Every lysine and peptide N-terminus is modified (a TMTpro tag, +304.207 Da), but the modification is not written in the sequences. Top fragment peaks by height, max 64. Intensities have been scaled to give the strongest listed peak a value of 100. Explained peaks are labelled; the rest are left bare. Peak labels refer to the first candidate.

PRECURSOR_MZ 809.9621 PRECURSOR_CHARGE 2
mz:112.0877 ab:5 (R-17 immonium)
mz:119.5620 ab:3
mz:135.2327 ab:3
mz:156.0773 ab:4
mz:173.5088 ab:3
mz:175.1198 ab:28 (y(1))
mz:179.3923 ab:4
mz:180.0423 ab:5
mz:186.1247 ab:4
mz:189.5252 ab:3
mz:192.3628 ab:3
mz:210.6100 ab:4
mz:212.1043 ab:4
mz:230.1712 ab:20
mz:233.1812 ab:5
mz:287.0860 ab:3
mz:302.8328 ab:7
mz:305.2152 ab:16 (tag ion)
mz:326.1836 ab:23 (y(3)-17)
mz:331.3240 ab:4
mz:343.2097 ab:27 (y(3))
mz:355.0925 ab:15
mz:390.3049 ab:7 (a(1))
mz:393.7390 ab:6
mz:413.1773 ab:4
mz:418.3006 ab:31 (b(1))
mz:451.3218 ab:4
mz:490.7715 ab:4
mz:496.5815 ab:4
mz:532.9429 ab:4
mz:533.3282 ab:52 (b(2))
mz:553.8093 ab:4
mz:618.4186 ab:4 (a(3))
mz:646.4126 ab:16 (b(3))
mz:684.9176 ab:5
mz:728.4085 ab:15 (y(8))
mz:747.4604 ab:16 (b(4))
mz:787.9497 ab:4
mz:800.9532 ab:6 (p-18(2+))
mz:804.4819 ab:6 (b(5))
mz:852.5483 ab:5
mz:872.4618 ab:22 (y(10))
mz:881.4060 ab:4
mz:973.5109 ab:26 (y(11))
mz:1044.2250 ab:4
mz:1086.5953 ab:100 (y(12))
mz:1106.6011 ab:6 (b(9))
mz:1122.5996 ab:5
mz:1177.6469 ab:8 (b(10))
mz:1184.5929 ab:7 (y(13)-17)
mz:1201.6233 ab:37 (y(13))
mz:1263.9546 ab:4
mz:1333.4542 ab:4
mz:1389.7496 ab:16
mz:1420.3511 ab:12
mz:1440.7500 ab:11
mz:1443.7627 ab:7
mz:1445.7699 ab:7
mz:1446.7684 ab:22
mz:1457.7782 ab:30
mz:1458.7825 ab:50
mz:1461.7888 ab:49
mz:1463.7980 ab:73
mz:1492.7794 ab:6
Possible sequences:
- LDLTGSGGTAVPAR	99%
Molecular formula: C63[13C]7H120N18[15N]2O23
Theoretical neutral mass: 1617.9011 Da
Precursor error: +5.3 ppm
Bonds covered: 10 of 13
Source protein: Heat shock 70 kDa protein 12A (Hspa12a, Q8K0U4)
Taxon: Mus musculus
Order taken from the database: G7-T9, P12-A13

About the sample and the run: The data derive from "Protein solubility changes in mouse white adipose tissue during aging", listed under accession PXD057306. This one is from Mus musculus. Conditions of this sample: run type: fraction series; material: white adipose tissue; fraction: basic pH reverse phase fraction 34. Cleavage enzyme: trypsin. Which instrument and fragmentation? Q Exactive HF and HCD.